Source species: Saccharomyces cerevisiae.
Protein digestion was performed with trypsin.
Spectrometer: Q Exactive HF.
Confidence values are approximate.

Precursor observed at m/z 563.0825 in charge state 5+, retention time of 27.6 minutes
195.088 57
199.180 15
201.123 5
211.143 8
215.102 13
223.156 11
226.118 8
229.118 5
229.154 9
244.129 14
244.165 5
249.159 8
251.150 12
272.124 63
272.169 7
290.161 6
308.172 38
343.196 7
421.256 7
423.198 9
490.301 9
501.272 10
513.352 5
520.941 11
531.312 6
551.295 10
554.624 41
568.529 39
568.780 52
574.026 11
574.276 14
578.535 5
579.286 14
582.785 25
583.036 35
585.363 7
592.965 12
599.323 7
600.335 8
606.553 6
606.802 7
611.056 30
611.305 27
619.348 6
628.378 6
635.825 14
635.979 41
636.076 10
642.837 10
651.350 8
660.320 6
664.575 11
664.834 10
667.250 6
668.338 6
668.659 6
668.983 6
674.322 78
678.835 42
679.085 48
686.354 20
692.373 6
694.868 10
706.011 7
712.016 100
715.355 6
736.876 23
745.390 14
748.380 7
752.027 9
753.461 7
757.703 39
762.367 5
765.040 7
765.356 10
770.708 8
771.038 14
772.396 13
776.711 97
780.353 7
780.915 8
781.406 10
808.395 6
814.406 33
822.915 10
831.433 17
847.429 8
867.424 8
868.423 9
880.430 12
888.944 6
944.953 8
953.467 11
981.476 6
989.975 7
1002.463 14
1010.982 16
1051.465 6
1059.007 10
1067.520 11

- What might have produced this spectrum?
  VGDVLGHLDEDTATSSGRPREETITR (confidence 0.99)

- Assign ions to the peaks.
  712.016 = y(19)+++, 776.711 = y(21)+++, 674.322 = y(18)+++, 272.124 = b(3), 195.088 = GH internal, 554.624 = y(15)+++, 635.979 = y(17)+++, 757.703 = y(20)+++, 308.172 = LGH internal, 814.406 = y(22)+++, 736.876 = y(13)-NH3++, 686.354 = y(12)-NH3++, 831.433 = y(15)++, 1010.982 = y(18)++, 745.390 = y(13)++, 244.129 = a(3), 1002.463 = y(18)-NH3++, 215.102 = DV internal, 772.396 = y(14)-NH3++, 251.150 = HL internal, 880.430 = y(16)-NH3++, 592.965 = y(16)+++, 223.156 = HL-CO internal, 953.467 = y(17)++, 520.941 = y(14)+++, 1067.520 = y(19)++, 694.868 = y(12)++, 642.837 = y(11)-NH3++, 822.915 = y(15)-NH3++, 501.272 = y(8)++, 1059.007 = y(19)-NH3++, 423.198 = GHLD internal, 490.301 = y(4), 847.429 = y(23)+++, 651.350 = y(11)++, 780.915 = y(14)++, 944.953 = y(17)-NH3++, 421.256 = LGHL internal, 599.323 = y(10)-NH3++, 748.380 = y(6), 888.944 = y(16)++, 201.123 = LD-CO internal, 229.118 = LD internal

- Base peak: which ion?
  The ion y(19)+++ accounts for m/z 712.016: the last 19 residues (LDEDTATSSGRPREETITR), charge 3+.

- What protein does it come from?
  E3 ubiquitin-protein ligase RSP5 (RSP5, P39940), residues 91 to 116.

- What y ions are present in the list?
  y4, y6, y8, y11, y12, y13, y14, y15, y16, y17, y18, y19, y20, y21, y22 and y23.

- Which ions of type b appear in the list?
  b3.